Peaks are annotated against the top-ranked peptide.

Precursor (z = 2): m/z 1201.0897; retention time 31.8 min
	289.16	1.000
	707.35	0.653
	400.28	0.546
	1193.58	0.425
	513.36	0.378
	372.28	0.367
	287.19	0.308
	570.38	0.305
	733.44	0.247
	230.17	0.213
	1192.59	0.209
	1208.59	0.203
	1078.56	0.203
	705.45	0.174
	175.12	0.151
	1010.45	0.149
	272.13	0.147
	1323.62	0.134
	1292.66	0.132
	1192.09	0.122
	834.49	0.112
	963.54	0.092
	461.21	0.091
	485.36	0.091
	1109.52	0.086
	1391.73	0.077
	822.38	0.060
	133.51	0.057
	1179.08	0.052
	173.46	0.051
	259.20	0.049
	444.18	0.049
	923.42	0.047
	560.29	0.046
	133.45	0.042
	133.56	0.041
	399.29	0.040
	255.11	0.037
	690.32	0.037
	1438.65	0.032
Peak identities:
- 289.16: y2
- 707.35: y6
- 400.28: b2
- 1193.58: b9
- 513.36: b3
- 372.28: a2
- 287.19: b1
- 570.38: b4
- 733.44: b5
- 230.17: tag ion
- 1192.59: p-17^2
- 1208.59: y11
- 1078.56: b8
- 705.45: a5
- 175.12: y1
- 1010.45: y9
- 272.13: y2-17
- 1323.62: y12
- 1292.66: b10
- 1192.09: p-18^2
- 834.49: b6
- 963.54: b7
- 461.21: y4
- 485.36: a3
- 1109.52: y10
- 1391.73: b11
- 822.38: y7
- 259.20: a1
- 444.18: y4-17
- 923.42: y8
- 690.32: y6-17
- 1438.65: y13
Top candidate: [TMT6plex]-GILGYTEDDVVSTDFVGDNR
How sure: near certain
Chemical formula: C101[13C]4H162N25[15N]O38; Theoretical neutral mass: 2400.1648 Da; Intensity explained: 95%; Backbone bonds with an ion: 17 of 19; Stretches of unproven order: F15-V16, G17-D18

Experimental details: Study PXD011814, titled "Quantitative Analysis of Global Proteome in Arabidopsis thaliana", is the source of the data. The sample material stems from Arabidopsis thaliana. Sample conditions: material: seedling. The digestion used trypsin. Instrument: Q Exactive (fragmentation by HCD).